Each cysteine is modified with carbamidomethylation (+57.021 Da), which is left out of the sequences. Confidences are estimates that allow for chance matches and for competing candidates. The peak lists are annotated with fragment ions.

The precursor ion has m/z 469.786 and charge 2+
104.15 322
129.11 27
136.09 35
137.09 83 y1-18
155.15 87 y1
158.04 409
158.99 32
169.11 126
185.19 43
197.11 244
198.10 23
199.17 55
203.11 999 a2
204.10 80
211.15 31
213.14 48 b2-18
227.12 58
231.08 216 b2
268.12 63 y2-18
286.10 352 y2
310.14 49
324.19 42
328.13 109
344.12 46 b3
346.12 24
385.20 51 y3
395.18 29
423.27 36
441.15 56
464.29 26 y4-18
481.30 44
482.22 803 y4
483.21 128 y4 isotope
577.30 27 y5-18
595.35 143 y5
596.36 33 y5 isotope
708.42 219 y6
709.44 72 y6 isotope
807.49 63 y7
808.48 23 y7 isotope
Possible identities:
1. MVLLPVMK[+8.0142]	very strong
Mods: a heavy SILAC label on K8
Elemental formula: C37[13C]6H79N7[15N]2O9S2
Share of listed intensity explained: 65%
Bond coverage: 7 of 7
Taxon: Homo sapiens

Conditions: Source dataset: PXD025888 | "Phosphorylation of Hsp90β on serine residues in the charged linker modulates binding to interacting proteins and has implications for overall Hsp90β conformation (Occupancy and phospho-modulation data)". The sample originates from Homo sapiens. Mass spectrometer used: Orbitrap Fusion. Low-resolution MS/MS; allow 0.5 m/z on fragment masses.